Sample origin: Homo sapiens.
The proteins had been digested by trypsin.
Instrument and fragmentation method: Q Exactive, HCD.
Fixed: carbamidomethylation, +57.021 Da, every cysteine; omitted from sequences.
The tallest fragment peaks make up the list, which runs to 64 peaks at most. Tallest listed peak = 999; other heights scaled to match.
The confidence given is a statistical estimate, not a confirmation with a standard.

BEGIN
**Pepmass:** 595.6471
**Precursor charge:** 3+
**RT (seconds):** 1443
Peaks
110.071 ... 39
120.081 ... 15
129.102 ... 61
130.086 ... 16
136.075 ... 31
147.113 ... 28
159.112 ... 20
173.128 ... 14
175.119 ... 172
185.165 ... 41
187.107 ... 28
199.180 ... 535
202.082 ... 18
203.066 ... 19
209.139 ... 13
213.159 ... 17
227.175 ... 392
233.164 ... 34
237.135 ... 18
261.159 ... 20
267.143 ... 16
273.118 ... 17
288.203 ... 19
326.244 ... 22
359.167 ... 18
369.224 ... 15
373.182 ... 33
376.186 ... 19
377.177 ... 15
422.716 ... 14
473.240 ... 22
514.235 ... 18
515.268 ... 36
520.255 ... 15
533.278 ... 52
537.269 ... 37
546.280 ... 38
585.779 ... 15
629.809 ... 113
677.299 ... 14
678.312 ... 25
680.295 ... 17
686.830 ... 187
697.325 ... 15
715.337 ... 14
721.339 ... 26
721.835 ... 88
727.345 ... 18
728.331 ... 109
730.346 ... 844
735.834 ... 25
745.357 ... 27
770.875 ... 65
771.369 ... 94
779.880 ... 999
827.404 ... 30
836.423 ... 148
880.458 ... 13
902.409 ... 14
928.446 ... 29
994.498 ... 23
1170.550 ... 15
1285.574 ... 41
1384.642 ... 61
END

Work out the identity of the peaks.
y14++ 779.880, y13++ 730.346, a2 199.180, b2 227.175, y12++ 686.830, y1 175.119, y15++ 836.423, y11++ 629.809, y6-NH3 728.331, y14-NH3++ 771.369, y13-NH3++ 721.835, y14-H2O++ 770.875, y4 533.278, int. LV-CO 185.165, y9++ 537.269, y4-H2O 515.268, y6++ 373.182, y7-NH3 827.404, y8-NH3 928.446, int. VS 187.107, y6 745.357, y13-H2O++ 721.339, y12-NH3++ 678.312, b3 326.244, y8++ 473.240, int. VS-CO 159.112, int. SD 203.066, int. SN 202.082, y3-H2O 359.167, y6-H2O 727.345, y2-NH3 273.118, int. LV 213.159, y4++ 267.143, y14+++ 520.255, y3 377.177, y10-NH3++ 585.779, y10-NH3 1170.550, y7++ 422.716

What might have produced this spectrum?
LLVSNANQTVPDRSDR
Confidence in the match: 99%
Could also be: n/a